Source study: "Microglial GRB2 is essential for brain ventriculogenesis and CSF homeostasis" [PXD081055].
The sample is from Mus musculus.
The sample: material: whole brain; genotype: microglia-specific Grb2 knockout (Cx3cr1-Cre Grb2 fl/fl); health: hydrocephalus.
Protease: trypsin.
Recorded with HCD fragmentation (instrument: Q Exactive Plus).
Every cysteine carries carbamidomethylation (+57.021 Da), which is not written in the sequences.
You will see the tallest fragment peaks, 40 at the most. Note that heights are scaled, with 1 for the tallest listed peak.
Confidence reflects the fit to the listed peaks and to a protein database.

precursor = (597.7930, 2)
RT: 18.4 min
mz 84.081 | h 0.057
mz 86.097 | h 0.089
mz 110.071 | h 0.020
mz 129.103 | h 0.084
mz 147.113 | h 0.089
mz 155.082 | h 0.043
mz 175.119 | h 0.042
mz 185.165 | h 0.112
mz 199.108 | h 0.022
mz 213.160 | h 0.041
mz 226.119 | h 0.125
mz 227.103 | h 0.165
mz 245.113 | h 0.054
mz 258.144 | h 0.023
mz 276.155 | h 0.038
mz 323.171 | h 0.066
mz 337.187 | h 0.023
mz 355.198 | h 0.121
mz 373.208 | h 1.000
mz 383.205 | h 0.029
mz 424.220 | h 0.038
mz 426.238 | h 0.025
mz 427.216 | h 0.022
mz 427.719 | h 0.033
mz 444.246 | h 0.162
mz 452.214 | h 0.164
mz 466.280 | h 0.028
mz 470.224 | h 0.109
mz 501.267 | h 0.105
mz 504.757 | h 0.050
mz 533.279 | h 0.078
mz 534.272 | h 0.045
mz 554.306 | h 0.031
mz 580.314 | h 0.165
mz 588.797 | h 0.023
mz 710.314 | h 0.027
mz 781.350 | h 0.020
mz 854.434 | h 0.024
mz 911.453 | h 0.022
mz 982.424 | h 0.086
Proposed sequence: QNEQASAPPPR (toss-up, 55%) / none of these (toss-up, 45%)
Fragment annotation: {"175.119": "y1", "466.280": "y4", "588.797": "precursor-H2O++"}